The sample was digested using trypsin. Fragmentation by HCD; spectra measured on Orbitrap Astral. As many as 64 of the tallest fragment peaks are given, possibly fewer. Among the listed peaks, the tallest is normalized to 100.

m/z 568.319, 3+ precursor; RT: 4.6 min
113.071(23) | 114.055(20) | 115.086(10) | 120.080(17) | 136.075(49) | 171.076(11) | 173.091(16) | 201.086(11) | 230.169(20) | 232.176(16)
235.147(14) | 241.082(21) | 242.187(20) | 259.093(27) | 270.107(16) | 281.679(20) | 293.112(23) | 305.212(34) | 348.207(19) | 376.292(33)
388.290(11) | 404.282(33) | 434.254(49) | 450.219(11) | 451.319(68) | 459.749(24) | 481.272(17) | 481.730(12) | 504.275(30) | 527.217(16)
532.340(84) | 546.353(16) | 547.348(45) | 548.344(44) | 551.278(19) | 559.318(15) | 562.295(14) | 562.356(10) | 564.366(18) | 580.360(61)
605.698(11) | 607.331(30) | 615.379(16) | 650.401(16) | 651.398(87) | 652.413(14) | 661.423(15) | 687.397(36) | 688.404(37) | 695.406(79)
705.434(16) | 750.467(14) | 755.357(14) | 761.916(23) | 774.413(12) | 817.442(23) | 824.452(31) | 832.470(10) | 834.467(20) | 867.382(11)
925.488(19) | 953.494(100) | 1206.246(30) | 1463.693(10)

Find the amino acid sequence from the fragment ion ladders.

Precursor m/z = 568.319, charge = 3+, neutral mass = 1701.935 Da.

y ladder, starting at 19.018 for water plus a proton, read from the C-terminus:
y1 451.319: +432.301 = K(+304.21)
y2 580.360: +129.041 = E
y3 651.398: +71.038 = A
y4 750.467: +99.069 = V
Beyond the last y ion, up to the whole peptide (MH+): 952.48 = a gap, left open

b ladder, starting at 1.007 for a proton, read from the N-terminus:
b1 404.282: +403.275 = V with the terminal +304.21
b2 532.340: +128.058 = Q
b3 695.406: +163.066 = Y
b4 824.452: +129.046 = E
b5 953.494: +129.042 = E

The matching sequence is [+304.2071]-VQYEEVAEK[+304.2071], which has a calculated mass of 1701.943 Da.

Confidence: very strong, 99%
Assigned peaks:
imm. Y 136.075
y2-H2O++ 281.679
cleaved tag 305.212
b1 404.282
y1 451.319
b2 532.340
y2-H2O 562.356
y2 580.360
y3 651.398
b3 695.406
y4 750.467
b4 824.452
a5 925.488
b5 953.494